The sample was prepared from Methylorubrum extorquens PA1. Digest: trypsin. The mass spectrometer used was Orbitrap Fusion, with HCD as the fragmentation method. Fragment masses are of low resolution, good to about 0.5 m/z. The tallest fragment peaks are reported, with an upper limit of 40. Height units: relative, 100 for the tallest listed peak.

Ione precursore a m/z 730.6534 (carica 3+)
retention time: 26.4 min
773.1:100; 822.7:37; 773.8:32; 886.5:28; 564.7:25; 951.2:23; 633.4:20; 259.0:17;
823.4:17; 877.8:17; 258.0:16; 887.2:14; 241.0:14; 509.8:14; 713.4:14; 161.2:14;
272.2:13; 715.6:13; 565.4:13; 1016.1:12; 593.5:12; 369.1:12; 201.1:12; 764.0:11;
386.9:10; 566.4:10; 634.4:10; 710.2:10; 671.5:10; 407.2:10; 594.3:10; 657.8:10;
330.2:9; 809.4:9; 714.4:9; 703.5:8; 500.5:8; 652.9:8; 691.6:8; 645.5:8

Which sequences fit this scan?
RAKADAEADAEGEDDVQEEAA
Estimated confidence: confident

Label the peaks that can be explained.
161.2 y2 | 407.2 b8^2+ | 500.5 b10^2+ | 564.7 b11^2+ | 593.5 b12^2+ | 657.8 b13^2+ | 715.6 b14^2+ | 764.0 b15-H2O^2+ | 773.1 b15^2+ | 822.7 b16^2+ | 886.5 b17^2+ | 951.2 b18^2+

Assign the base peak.
At m/z 773.1 the ion is b15^2+, which denotes the first 15 residues (RAKADAEADAEGEDD), charge 2+.

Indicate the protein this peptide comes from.
CarD family transcriptional regulator (BK022_12415, A0A1S1P0B5), residues 176 to 196.

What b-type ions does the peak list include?
b8, b10, b11, b12, b13, b14, b15, b16, b17 and b18.